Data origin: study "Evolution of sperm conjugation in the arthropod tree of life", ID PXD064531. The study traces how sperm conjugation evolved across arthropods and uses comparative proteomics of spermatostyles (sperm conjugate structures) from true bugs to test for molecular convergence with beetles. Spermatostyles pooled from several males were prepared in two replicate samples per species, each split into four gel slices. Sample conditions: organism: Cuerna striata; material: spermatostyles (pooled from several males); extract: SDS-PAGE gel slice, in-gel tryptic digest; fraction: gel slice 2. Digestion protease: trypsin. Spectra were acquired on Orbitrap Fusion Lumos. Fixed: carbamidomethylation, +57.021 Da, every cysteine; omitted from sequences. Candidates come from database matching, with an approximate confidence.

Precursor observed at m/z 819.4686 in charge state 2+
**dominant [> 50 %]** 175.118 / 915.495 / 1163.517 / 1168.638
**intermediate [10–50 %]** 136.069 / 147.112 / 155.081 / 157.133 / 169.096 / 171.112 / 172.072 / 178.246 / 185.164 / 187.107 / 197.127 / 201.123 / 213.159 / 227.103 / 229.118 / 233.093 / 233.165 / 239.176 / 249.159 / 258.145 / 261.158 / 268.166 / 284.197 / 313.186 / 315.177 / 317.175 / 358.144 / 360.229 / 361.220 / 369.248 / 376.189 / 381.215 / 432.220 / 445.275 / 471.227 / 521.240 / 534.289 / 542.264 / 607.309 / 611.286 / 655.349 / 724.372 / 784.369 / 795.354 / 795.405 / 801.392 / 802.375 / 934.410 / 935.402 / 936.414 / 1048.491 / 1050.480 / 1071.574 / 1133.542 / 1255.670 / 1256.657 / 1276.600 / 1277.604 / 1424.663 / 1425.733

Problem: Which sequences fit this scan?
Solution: VAIVSPGVPMEIALNK
Confidence in the match: 99%

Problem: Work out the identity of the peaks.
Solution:
- 147.112: y1 +K
- 261.158: y2 +N
- 445.275: y4 +AL
- 915.495: y8
- 1071.574: y10 +GV
- 1168.638: y11 +P
- 1255.670: y12 +S
- 171.112: b2 +VA
- 284.197: b3 +I
- 358.144: internal-PME
- 471.227: internal-PMEI
- 542.264: internal-PMEIA
- 611.286: internal-PGVPME
- 655.349: internal-PMEIAL

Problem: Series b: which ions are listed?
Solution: b2 and b3.

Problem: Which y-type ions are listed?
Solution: y1, y2, y4, y8, y10, y11 and y12.